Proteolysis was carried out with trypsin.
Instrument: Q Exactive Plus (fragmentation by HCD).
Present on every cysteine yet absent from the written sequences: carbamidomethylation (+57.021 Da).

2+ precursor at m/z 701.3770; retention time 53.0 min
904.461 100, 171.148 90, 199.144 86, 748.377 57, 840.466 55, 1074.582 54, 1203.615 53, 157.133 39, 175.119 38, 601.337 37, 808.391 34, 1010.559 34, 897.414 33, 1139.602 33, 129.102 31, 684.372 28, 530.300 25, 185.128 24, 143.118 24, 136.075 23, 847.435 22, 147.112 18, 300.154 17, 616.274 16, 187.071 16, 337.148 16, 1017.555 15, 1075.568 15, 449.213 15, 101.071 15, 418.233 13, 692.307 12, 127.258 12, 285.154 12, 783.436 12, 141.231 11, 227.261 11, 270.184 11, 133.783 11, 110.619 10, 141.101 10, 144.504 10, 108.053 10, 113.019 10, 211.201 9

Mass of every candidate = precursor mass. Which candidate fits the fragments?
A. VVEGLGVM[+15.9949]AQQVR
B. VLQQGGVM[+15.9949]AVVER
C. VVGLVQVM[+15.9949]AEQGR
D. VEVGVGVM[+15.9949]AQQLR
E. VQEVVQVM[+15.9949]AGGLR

Option A: VVEGLGVM[+15.9949]AQQVR. Counting the matched b and y ions gives 10 for A, 1 for B, 3 for C, 3 for D and 2 for E.

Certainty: 0.99
Annotation: {"immonium Q": 101.071, "a2": 171.148, "y1": 175.119, "int. EG": 187.071, "b2": 199.144, "int. EGL": 300.154, "y4": 530.300, "y5": 601.337, "y6": 748.377, "y8-CH4SO": 840.466, "y7": 847.435, "y8": 904.461, "y9": 1017.555, "y10": 1074.582, "y11": 1203.615}